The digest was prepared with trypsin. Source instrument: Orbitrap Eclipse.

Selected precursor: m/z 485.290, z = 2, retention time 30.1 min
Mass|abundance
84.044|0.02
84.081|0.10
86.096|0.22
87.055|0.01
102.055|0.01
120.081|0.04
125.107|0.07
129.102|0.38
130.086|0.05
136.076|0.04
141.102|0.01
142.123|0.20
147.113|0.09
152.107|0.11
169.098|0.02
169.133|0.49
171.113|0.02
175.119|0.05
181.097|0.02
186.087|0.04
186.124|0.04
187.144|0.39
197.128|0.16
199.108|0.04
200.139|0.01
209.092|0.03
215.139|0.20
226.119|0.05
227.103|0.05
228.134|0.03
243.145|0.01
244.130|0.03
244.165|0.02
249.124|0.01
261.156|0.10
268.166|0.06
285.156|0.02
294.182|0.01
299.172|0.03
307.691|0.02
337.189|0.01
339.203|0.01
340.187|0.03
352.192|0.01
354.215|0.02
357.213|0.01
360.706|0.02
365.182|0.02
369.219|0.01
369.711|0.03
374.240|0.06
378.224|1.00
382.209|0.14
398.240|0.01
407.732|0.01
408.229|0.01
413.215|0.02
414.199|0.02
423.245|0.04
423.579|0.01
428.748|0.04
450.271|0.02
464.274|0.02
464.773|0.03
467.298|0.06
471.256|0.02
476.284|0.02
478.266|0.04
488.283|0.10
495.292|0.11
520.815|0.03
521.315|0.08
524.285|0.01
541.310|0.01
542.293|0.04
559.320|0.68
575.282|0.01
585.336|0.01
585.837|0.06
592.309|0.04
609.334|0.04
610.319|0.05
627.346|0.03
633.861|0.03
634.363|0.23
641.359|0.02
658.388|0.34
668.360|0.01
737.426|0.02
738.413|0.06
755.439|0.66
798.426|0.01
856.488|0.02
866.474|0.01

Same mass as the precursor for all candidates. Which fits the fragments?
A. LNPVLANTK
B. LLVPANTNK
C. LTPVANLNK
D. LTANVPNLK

C.

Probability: 0.99
Peaks accounted for:
- 147.113: y1
- 261.156: y2
- 374.240: y3
- 488.283: y4
- 559.320: y5
- 658.388: y6
- 755.439: y7
- 378.224: y7++
- 856.488: y8
- 428.748: y8++
- 215.139: b2
- 129.102: y1-H2O
- 130.086: y1-NH3
- 243.145: y2-H2O
- 244.130: y2-NH3
- 357.213: y3-NH3
- 471.256: y4-NH3
- 542.293: y5-NH3
- 641.359: y6-NH3
- 738.413: y7-NH3
- 369.711: y7-NH3++
- 197.128: b2-H2O
- 294.182: b3-H2O
- 187.144: a2
- 476.284: precursor-H2O++
- 171.113: int. VA
- 181.097: int. TP-H2O
- 186.087: int. AN
- 199.108: int. TP
- 200.139: int. NL-CO
- 228.134: int. NL
- 268.166: int. PVA
- 285.156: int. VAN
- 299.172: int. ANL
- 382.209: int. PVAN
- 398.240: int. VANL
- 413.215: int. ANLN
- 495.292: int. PVANL
- 609.334: int. PVANLN
- 84.081: imm(K-NH3)
- 86.096: imm(L/I)
- 87.055: imm(N)